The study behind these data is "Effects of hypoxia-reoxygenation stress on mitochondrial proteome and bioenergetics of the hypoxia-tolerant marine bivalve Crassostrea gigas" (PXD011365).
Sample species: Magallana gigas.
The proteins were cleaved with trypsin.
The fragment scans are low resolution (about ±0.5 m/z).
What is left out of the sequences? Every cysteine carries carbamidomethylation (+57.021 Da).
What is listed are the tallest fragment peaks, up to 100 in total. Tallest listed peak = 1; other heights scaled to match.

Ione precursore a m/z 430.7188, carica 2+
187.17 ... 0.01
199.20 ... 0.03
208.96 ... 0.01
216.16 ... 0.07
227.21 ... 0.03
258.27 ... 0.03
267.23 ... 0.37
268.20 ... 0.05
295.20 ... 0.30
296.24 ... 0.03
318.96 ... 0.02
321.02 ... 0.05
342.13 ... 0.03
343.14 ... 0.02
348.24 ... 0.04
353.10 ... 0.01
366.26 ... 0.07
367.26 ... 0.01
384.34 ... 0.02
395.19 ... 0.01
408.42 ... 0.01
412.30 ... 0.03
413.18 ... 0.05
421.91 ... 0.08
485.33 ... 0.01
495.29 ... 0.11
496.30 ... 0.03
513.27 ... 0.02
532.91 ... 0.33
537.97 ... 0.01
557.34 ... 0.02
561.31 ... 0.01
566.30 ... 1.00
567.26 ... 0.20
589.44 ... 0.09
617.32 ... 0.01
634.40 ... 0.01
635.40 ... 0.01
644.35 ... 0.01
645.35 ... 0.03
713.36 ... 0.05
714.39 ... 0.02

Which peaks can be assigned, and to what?
495.29 is y5; 566.30 is y6 +A; 713.36 is y7 +F; 295.20 is b2 +FF; 366.26 is b3 +A; 267.23 is a2; 421.91 is precursor-H2O^2; 367.26 is b3 M+1; 567.26 is y6 M+1

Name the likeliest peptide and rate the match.
FFAFGSGK
Probability correct: 0.99

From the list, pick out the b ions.
b2 and b3.